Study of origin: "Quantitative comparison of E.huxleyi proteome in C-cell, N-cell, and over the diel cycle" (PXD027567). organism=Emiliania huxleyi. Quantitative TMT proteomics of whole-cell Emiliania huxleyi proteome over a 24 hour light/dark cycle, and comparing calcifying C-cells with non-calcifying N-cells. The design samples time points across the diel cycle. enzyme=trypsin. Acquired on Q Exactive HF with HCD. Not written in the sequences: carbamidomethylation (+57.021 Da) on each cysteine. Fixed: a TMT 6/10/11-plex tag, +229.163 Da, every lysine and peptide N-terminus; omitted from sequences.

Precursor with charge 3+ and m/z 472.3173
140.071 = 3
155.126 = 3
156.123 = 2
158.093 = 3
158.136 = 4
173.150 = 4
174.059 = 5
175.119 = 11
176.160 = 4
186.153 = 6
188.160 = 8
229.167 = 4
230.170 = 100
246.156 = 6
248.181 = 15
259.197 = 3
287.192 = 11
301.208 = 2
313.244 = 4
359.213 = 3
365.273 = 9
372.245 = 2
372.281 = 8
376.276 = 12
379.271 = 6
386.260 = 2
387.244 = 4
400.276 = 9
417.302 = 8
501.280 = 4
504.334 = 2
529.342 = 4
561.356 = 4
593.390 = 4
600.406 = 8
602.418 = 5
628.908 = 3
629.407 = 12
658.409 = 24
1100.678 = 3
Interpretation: GLKPGQK
Estimated probability: 0.99
Mods: only the fixed ones
Calculated mass: 1413.9276 Da
Bonds covered: 6 of 6
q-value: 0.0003
Measured neutral mass: 1413.930 Da
Ions assigned: y(1) (376.276) | y(2) (504.334) | y(3) (561.356) | y(4) (658.409) | b(1) (287.192) | b(2) (400.276) | b(3)^2+ (379.271) | a(1) (259.197) | a(2) (372.281) | cleaved tag (230.170)